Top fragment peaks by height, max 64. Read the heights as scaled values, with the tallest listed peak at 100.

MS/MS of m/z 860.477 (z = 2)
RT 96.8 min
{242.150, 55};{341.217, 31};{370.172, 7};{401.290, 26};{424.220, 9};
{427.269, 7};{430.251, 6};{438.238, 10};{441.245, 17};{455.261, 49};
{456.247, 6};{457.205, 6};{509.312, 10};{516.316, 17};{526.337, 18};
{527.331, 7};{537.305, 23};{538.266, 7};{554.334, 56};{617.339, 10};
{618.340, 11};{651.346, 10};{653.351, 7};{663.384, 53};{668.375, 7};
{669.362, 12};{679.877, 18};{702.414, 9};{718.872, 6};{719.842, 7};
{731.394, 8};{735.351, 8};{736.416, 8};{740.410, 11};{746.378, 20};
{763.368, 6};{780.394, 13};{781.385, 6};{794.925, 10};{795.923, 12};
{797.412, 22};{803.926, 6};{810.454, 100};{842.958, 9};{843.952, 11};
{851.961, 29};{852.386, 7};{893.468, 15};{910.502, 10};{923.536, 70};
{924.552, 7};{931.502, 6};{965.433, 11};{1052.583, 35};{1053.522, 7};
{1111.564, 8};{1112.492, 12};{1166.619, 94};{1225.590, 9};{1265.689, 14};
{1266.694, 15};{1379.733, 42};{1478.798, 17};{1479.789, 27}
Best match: LQVNVNEIFFDLIR
How sure: almost certain
Modifications: none | Chemical formula: C80H126N20O22 | Share of listed intensity explained: 77% | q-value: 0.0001 | Residues whose order the peaks leave open: L12-R14
Peak assignments: 242.150 is b2; 341.217 is b3; 401.290 is y3; 427.269 is a4; 438.238 is b4-NH3; 441.245 is internal QVNV; 455.261 is b4; 456.247 is internal VNEI; 457.205 is internal NVNE; 516.316 is y4; 526.337 is a5; 537.305 is b5-NH3; 554.334 is b5; 651.346 is b6-NH3; 663.384 is y5; 668.375 is b6; 731.394 is y12-NH3^2; 780.394 is b7-NH3; 794.925 is y13-H2O^2; 797.412 is b7; 803.926 is y13^2; 810.454 is y6; 851.961 is precursor-NH3^2; 893.468 is b8-NH3; 910.502 is b8; 923.536 is y7; 1052.583 is y8; 1166.619 is y9; 1265.689 is y10; 1266.694 is y10 M+1; 1379.733 is y11; 1478.798 is y12; 1479.789 is y12 M+1

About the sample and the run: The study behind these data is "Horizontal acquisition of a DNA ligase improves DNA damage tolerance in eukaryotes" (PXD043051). Taxon: Adineta vaga. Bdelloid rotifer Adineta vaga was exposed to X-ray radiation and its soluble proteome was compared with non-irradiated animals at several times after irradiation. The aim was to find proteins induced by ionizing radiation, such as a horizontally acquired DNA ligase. Conditions of this sample: material: whole animal soluble protein extract. Digest: trypsin. Instrument | timsTOF Pro.